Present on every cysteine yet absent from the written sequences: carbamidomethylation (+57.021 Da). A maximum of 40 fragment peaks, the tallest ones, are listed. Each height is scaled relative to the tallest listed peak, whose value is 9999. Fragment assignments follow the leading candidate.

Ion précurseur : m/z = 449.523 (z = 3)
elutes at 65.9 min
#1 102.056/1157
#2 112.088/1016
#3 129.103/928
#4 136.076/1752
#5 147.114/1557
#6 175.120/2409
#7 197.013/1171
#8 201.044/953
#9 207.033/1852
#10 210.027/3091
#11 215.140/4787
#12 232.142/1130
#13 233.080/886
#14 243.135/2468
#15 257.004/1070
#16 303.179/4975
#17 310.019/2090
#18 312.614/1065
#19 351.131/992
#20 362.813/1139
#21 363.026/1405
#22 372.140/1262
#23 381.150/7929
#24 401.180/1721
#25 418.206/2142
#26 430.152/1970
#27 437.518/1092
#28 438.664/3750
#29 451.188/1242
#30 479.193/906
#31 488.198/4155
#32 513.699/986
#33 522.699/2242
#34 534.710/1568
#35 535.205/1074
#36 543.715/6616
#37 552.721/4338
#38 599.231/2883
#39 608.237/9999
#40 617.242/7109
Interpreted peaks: 608.237 -> y11-H2O++; 617.242 -> y11++; 543.715 -> y10-H2O++; 303.179 -> y3; 215.140 -> a2; 552.721 -> y10++; 488.198 -> y9++; 438.664 -> y8++; 243.135 -> b2; 175.120 -> y1; 418.206 -> y4; 430.152 -> y8-NH3++; 136.076 -> imm Y; 401.180 -> y4-NH3; 102.056 -> imm E; 232.142 -> y2; 112.088 -> imm R-NH3; 479.193 -> y9-H2O++
Putative peptide: LEEVDAAYDAGR with a calcium ion in place of two protons (+37.947 Da) (unlocalised)
Estimated probability: 90%
Measured neutral mass: 1345.547 Da

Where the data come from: Peptides were produced with trypsin as the protease. The experiment used Q Exactive as its mass spectrometer.